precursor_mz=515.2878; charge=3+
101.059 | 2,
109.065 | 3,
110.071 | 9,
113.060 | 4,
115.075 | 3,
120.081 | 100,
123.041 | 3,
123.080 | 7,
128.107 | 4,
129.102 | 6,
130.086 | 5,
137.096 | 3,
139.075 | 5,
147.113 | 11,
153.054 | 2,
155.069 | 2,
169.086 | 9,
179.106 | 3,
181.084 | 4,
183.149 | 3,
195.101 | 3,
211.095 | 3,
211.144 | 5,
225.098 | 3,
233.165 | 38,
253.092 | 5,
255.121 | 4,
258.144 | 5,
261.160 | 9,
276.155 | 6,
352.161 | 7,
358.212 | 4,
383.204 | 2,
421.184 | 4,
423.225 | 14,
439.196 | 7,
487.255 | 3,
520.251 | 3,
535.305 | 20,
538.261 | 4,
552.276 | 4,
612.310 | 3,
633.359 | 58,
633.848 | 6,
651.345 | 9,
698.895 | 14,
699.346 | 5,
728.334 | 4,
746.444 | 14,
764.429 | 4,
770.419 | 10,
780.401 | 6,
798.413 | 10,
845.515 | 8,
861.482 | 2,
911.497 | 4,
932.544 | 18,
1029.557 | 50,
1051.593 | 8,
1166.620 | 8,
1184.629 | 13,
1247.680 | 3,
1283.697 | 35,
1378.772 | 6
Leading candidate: FLVDHSVLPLFEK
Match probability: 60%
Alternative assignments: FLVDHSVIPIFEK [35%]
Leucine and isoleucine cannot be told apart here.
Precursor neutral mass: 1542.842 Da
Interpreted peaks, taking the likeliest candidate: 147.113 is y(1) | 276.155 is y(2) | 423.225 is y(3) | 633.359 is y(5) | 746.444 is y(6) | 845.515 is y(7) | 932.544 is y(8) | 535.305 is y(9)^2 | 1184.629 is y(10) | 1283.697 is y(11) | 698.895 is y(12)^2 | 261.160 is b(2) | 612.310 is b(5) | 699.346 is b(6) | 798.413 is b(7) | 911.497 is b(8) | 129.102 is y(1)-H2O | 130.086 is y(1)-NH3 | 258.144 is y(2)-H2O | 1051.593 is y(9)-H2O | 1166.620 is y(10)-H2O | 1378.772 is y(12)-H2O | 780.401 is b(7)-H2O | 233.165 is a(2) | 770.419 is a(7) | 183.149 is int(LP-CO) | 211.144 is int(LP) | 225.098 is int(HS) | 253.092 is int(DH) | 352.161 is int(VDH) | 358.212 is int(PLF) | 439.196 is int(VDHS) | 487.255 is int(PLFE) | 110.071 is immonium H | 120.081 is immonium F

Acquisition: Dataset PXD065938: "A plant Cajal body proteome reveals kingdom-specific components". Organism: Nicotiana benthamiana. The sample: material: leaf nuclear fractions and isolated Cajal bodies; extract: fluorescence-activated sorted nuclei and particles, crosslink reversed; method: label-free, Orbitrap Exploris 480, top20 HCD; pooled peak list. The peptides result from digestion with trypsin. The peak lists were processed by MaxQuant, which moves fragments of known charge to their 1+ m/z.